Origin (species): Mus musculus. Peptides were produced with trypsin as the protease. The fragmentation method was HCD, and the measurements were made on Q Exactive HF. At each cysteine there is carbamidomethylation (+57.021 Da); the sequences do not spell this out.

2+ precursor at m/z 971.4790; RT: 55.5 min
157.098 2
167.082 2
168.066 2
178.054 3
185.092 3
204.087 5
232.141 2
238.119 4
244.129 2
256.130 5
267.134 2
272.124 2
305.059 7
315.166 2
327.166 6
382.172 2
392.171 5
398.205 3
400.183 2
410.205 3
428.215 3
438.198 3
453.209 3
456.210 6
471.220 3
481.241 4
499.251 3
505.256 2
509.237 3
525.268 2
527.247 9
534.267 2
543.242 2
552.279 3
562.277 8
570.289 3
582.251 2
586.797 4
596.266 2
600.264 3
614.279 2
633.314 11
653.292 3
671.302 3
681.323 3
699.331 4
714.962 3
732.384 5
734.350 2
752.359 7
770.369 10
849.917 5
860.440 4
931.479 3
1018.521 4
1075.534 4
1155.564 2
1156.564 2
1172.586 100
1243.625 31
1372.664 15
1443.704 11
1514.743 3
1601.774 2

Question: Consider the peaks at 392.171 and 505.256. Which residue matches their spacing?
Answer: The separation is 113.085, consistent with leucine or isoleucine (L/I) at residue mass 113.084.

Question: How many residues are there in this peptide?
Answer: 21 residues long.

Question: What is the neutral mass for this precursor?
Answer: From (m/z − 1.00728) × 2 we get 1940.943 Da.

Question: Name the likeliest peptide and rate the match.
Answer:
1) VGSPSAAEAPGSAQVAGLCGR | 99%

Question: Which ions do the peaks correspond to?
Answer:
| m/z | ion |
|---|---|
| 232.141 | y2 |
| 392.171 | y3 |
| 505.256 | y4 |
| 562.277 | y5 |
| 633.314 | y6 |
| 732.384 | y7 |
| 860.440 | y8 |
| 931.479 | y9 |
| 1018.521 | y10 |
| 1075.534 | y11 |
| 1172.586 | y12 |
| 586.797 | y12 2+ |
| 1243.625 | y13 |
| 1372.664 | y14 |
| 1443.704 | y15 |
| 1514.743 | y16 |
| 1601.774 | y17 |
| 849.917 | y18 2+ |
| 157.098 | b2 |
| 244.129 | b3 |
| 428.215 | b5 |
| 499.251 | b6 |
| 570.289 | b7 |
| 699.331 | b8 |
| 770.369 | b9 |
| 1155.564 | y12-NH3 |
| 410.205 | b5-H2O |
| 481.241 | b6-H2O |
| 552.279 | b7-H2O |
| 681.323 | b8-H2O |
| 752.359 | b9-H2O |
| 167.082 | int(SP-H2O) |
| 185.092 | int(SP) |
| 238.119 | int(PSA-H2O) |
| 256.130 | int(PSA) |
| 272.124 | int(SPS) |
| 327.166 | int(PSAA) |
| 456.210 | int(PSAAE) |
| 527.247 | int(PSAAEA) |
| 1156.564 | y12-NH3 iso1 |

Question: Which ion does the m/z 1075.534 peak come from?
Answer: Peak m/z 1075.534 -> y11: the last 11 residues (GSAQVAGLCGR), charge 1+.

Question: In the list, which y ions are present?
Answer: y2, y3, y4, y5, y6, y7, y8, y9, y10, y11, y12, y13, y14, y15, y16, y17 and y18.